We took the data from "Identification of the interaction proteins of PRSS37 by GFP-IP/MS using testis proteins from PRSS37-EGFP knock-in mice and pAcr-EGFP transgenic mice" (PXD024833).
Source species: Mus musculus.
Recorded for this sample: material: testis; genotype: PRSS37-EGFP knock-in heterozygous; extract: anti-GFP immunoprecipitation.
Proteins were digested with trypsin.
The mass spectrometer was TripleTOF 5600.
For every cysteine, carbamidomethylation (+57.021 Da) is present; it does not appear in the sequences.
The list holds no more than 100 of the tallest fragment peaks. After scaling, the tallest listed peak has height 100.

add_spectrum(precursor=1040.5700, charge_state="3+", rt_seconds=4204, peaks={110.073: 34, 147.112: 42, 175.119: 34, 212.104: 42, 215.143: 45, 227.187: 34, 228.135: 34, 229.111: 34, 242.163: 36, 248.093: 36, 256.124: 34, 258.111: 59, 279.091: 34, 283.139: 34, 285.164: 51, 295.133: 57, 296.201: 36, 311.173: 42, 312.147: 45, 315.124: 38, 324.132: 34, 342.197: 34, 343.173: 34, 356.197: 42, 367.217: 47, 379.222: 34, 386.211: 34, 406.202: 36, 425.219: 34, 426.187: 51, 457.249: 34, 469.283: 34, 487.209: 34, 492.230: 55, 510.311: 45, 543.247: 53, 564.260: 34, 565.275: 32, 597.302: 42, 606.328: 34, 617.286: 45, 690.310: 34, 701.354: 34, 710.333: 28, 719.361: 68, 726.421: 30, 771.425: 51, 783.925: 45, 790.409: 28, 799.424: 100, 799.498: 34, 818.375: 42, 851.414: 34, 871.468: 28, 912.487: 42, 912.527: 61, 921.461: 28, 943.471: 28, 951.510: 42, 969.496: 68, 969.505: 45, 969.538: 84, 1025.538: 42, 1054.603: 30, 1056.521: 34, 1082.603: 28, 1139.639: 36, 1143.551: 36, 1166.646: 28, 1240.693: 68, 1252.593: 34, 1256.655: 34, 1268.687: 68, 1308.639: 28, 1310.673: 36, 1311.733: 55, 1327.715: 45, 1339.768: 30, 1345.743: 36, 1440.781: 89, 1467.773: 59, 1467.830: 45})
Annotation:
mz,ion
110.073,H immonium
147.112,y1
228.135,GLG internal
492.230,y4
701.354,y7-H2O
719.361,y7
783.925,b15++
799.424,b7
912.527,b8
951.510,b9-H2O
969.496,y9
969.538,b9
1056.521,y10
1082.603,b10
1139.639,b11
1143.551,y11
1240.693,a12
1256.655,y12
1268.687,b12
1310.673,y13-NH3
1440.781,y14
1467.773,b14
Assignment: RSLEAIELGLGEAQVILALSSHLGAVESEK (confident)
Modified residues: none; Error: +0.2 ppm; Cleavages seen: 16 of 29; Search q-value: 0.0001; Organism: Mus musculus; Precursor neutral mass: 3118.688 Da; Residues whose order the peaks leave open: R1-E7, A13-Q14, L17-A18, H22-L23, G24-V26, E27-E29